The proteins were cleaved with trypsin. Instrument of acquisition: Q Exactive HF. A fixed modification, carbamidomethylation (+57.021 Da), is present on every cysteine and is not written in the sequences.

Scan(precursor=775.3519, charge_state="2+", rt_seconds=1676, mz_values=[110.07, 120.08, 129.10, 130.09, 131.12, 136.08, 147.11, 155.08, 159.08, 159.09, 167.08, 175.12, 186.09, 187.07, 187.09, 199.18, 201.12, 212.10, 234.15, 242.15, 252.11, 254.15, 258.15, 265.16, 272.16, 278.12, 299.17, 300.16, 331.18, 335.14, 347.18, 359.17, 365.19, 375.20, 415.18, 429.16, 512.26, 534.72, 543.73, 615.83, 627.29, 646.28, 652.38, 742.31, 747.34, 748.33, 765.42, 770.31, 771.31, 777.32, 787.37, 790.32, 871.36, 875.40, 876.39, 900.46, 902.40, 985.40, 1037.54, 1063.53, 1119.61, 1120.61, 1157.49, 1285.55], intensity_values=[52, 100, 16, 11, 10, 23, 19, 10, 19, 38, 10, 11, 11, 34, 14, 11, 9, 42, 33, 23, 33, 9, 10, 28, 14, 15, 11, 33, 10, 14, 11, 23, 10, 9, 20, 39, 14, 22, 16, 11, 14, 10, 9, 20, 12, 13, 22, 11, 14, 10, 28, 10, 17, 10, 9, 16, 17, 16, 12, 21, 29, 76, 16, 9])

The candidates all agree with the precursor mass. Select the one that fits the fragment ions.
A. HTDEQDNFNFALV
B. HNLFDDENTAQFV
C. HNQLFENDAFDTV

Which one? B, HNLFDDENTAQFV.

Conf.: very high, 99%
Interpreted peaks: imm H 110.07, imm F 120.08, b(2) 252.11, y(2) 265.16, b(3)-H2O 347.18, b(3) 365.19, y(3)-H2O 375.20, b(4) 512.26, b(9)-H2O++ 534.72, b(9)++ 543.73, b(5) 627.29, b(6) 742.31, b(7) 871.36, b(8) 985.40, b(10) 1157.49, b(11) 1285.55